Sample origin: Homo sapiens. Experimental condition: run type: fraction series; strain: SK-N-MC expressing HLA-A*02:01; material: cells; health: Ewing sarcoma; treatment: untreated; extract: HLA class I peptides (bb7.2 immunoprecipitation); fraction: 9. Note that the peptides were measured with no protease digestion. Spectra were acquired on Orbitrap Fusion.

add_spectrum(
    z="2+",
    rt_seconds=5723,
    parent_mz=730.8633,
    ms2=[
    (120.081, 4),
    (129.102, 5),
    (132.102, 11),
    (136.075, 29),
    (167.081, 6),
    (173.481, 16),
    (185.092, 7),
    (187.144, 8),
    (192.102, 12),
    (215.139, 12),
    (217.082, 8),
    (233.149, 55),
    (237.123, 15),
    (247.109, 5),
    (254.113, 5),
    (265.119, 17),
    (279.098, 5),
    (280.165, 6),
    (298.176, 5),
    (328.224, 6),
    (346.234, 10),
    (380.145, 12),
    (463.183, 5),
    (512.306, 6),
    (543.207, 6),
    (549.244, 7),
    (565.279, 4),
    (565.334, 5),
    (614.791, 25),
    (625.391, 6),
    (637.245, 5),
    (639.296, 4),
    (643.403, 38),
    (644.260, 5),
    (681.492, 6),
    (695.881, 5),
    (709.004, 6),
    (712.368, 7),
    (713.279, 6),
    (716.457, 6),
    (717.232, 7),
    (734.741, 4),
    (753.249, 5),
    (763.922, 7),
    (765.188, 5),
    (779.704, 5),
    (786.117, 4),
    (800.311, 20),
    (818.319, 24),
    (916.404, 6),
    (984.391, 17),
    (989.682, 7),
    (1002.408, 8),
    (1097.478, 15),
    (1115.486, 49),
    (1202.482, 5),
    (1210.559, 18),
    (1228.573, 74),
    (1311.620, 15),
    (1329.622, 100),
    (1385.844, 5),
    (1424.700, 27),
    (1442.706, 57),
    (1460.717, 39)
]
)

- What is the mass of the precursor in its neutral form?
  Neutral mass: 1459.712 Da; formula: (m/z − 1.00728) × 2.

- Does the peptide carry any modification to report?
  No.

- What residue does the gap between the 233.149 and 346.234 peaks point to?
  Gap 113.085: leucine or isoleucine (L/I), residue mass 113.084.

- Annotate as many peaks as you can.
  * 132.10 = y1
* 233.15 = y2
* 346.23 = y3
* 643.40 = y6
* 265.12 = b2
* 543.21 = b4
* 644.26 = b5
* 818.32 = b7
* 1002.41 = b9
* 1115.49 = b10
* 1228.57 = b11
* 1329.62 = b12
* 215.14 = y2-H2O
* 328.22 = y3-H2O
* 625.39 = y6-H2O
* 247.11 = b2-H2O
* 713.28 = b6-H2O
* 800.31 = b7-H2O
* 984.39 = b9-H2O
* 1097.48 = b10-H2O
* 1210.56 = b11-H2O
* 1311.62 = b12-H2O
* 237.12 = a2
* 1460.72 = prec
* 167.08 = internal SP-H2O
* 185.09 = internal SP
* 217.08 = internal DT
* 279.10 = internal YD
* 280.17 = internal PSI-H2O
* 298.18 = internal PSI
* 380.15 = internal TYD
* 512.31 = internal PSILT
* 136.08 = Imm-Y

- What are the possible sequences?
  YTYDTSSPSILTL (high, 99%)

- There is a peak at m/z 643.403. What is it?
  The identity of the m/z 643.403 peak is y6: the last 6 residues (PSILTL), charge 1+.

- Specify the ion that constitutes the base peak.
  At m/z 1329.622: b12, corresponding to the first 12 residues (YTYDTSSPSILT), charge 1+.

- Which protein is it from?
  BOS complex subunit NOMO1 (NOMO1, Q15155), residues 649 to 661 (not unique: other genes encoding it, 2).

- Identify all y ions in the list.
  y1, y2, y3 and y6.